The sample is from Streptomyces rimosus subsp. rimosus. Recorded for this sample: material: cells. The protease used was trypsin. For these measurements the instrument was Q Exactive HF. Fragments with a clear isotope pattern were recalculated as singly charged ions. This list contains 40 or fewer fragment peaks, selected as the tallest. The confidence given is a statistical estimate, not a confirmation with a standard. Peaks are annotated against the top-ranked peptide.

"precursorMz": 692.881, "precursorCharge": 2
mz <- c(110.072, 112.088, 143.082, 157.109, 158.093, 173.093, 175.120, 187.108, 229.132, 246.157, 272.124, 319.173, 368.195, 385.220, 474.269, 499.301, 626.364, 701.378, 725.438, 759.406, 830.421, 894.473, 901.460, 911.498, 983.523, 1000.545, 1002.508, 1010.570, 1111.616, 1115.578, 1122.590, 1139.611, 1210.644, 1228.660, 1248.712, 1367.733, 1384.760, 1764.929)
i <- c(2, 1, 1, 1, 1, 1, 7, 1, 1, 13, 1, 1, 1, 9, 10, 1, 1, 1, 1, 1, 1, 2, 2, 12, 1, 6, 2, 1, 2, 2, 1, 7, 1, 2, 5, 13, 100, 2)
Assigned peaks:
175.12	y1
246.16	y2
474.27	y4
759.41	y7
1000.55	y9
1115.58	y10
1228.66	y11
385.22	b3
626.36	b5
725.44	b6
911.50	b8
1010.57	b9
1139.61	b10
1210.64	b11
157.11	y1-18
158.09	y1-17
229.13	y2-17
983.52	y9-17
368.20	b3-17
894.47	b8-17
1122.59	b10-17
1111.62	a10
1384.76	p
112.09	R-17 immonium
Interpretation: RLDQLVADVEAR (confidence 99%)
PTMs: none
Calculated mass: 1383.7470 Da
Backbone bonds with an ion: 9 of 11
Protein's organism: Streptomyces rimosus
Residues the ladder does not order: Q4-L5, A7-D8